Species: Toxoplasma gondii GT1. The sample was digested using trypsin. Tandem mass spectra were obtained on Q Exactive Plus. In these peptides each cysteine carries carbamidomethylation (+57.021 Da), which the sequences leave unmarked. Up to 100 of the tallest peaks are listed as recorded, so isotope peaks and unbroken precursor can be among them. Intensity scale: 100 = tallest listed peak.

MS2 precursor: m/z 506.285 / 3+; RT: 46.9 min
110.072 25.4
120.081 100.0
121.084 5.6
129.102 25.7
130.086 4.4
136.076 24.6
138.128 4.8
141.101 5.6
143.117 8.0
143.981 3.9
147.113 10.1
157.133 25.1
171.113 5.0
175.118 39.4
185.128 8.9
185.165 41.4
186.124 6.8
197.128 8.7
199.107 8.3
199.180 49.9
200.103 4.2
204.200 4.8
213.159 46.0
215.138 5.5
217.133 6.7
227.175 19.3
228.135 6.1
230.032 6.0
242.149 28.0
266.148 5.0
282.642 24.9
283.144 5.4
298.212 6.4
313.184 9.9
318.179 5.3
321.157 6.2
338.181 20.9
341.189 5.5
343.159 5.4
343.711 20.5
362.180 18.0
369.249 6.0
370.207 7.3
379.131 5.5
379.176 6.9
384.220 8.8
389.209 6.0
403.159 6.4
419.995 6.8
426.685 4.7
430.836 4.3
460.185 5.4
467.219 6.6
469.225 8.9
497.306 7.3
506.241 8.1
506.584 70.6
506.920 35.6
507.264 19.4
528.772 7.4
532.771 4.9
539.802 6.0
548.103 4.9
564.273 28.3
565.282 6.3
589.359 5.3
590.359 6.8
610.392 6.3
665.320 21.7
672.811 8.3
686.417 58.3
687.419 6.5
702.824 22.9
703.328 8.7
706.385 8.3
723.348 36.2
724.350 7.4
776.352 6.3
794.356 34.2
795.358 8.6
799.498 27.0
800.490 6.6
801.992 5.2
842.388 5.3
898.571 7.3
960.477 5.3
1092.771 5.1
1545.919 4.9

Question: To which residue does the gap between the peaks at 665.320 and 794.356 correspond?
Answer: Peak-to-peak difference 129.036; matches glutamate (E), residue mass 129.043.

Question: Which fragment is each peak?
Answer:
136.076  Imm-Y
175.118  y1
199.180  a2
227.175  b2
282.642  y4++
283.144  y4++ M+1
298.212  b3
313.184  internal ALQ
321.157  y2-NH3
338.181  y2
384.220  internal ALQA
467.219  y3
564.273  y4
565.282  y4 M+1
610.392  b6
665.320  y5
776.352  y6-H2O
794.356  y6
795.358  y6 M+1
960.477  y8-H2O

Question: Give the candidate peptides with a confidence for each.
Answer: LLALQAIETPEYR
Confidence: 99%

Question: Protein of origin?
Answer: Rhoptry protein 4 (ROP4, Q5Y808), residues 535 to 547; the same sequence is also encoded elsewhere (other genes: 2).